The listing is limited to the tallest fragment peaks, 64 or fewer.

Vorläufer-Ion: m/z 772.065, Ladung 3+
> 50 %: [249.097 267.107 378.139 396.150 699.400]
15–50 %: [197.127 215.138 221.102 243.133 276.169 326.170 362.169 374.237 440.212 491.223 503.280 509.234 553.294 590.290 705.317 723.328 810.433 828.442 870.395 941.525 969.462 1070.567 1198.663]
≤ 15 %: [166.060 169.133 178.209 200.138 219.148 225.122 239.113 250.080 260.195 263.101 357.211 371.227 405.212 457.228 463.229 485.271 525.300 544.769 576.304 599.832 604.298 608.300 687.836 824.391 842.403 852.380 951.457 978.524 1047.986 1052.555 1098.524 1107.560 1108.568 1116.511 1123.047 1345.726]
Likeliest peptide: EHEIVDFVFKELEPVENIK
How sure: almost certain
Also possible: none found
From protein: Aminotransferase, class V (Fjoh_2795, A5FG50)
Ion assignments: {"169.133": "int(PV-CO)", "197.127": "int(PV)", "215.138": "int(EI-CO)", "225.122": "int(EI-H2O)", "239.113": "a2", "243.133": "int(EI)", "249.097": "b2-H2O", "260.195": "y2", "263.101": "int(DF)", "267.107": "b2", "276.169": "int(FK)", "326.170": "int(EPV)", "357.211": "y3-NH3", "362.169": "b6 2+", "371.227": "int(KEL)", "374.237": "y3", "378.139": "b3-H2O", "396.150": "b3", "405.212": "int(FKE)", "440.212": "int(PVEN)", "457.228": "int(EIVD)", "485.271": "y4-H2O", "491.223": "b4-H2O", "503.280": "y4", "509.234": "b4", "553.294": "int(PVENI)", "590.290": "b5-H2O", "599.832": "y10 2+", "608.300": "b5", "699.400": "y6", "705.317": "b6-H2O", "723.328": "b6", "810.433": "y7-H2O", "828.442": "y7", "842.403": "a7", "852.380": "b7-H2O", "870.395": "b7", "941.525": "y8", "951.457": "b8-H2O", "969.462": "b8", "1052.555": "y9-H2O", "1070.567": "y9", "1098.524": "b9-H2O", "1198.663": "y10", "1345.726": "y11"}

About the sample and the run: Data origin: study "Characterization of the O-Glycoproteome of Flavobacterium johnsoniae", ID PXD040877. This sample is of Flavobacterium johnsoniae UW101 origin. Experimental condition: strain: UW101; material: soluble fraction; extract: SDS-PAGE gel bands, trypsin digest. Proteins were proteolysed with trypsin. What were the spectra measured on? Orbitrap Fusion Lumos.